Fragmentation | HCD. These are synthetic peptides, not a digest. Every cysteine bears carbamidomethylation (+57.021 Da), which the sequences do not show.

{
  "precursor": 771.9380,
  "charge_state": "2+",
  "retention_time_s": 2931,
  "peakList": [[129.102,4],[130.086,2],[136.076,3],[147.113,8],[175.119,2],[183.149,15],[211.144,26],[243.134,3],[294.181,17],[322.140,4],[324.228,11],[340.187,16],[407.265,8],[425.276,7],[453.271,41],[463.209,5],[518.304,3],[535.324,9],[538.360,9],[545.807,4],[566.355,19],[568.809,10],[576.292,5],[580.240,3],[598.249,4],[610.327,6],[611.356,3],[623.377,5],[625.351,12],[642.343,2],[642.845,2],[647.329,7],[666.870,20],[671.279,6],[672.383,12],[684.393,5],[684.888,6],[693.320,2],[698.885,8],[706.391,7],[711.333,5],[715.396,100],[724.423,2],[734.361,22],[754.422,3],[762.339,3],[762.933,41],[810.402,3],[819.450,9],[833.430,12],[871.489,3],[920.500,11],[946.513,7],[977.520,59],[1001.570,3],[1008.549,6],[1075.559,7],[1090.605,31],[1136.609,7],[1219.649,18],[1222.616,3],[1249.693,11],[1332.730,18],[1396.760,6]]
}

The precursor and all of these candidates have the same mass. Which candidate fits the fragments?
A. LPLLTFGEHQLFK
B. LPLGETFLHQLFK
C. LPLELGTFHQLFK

Candidate C, LPLELGTFHQLFK. Ion matches (b and y): 21 for A, 20 for B and 29 for C.

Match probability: 0.99
Fragment ions: 715.40 [y(12)^2], 977.52 [y(8)], 453.27 [b(4)], 762.93 [precursor-18^2], 1090.61 [y(9)], 211.14 [b(2)], 666.87 [y(11)^2], 566.36 [b(5)], 1332.73 [y(11)], 1219.65 [y(10)], 294.18 [y(2)], 340.19 [int. PLE], 183.15 [a(2)], 672.38 [y(5)], 625.35 [b(11)^2], 920.50 [y(7)], 1249.69 [b(11)], 324.23 [b(3)], 568.81 [b(10)^2], 538.36 [a(5)], 535.32 [y(4)], 819.45 [y(6)], 407.27 [y(3)], 698.89 [b(12)^2], 147.11 [y(1)], 706.39 [y(12)-18^2], 425.28 [a(4)], 1136.61 [b(10)], 610.33 [y(10)^2], 1008.55 [b(9)], 1396.76 [b(12)], 623.38 [b(6)], 545.81 [y(9)^2], 129.10 [y(1)-18], 871.49 [b(8)], 243.13 [int. LE], 724.42 [b(7)], 130.09 [y(1)-17]
Likely also present: SAYFELVSALCQR (2+, m/z 772.38): 175.12 [y(1)], 322.14 [b(3)], 463.21 [y(3)], 576.29 [y(4)], 598.25 [b(5)], 647.33 [y(5)], 711.33 [b(6)], 734.36 [y(6)], 810.40 [b(7)], 833.43 [y(7)], 946.51 [y(8)], 1075.56 [y(9)]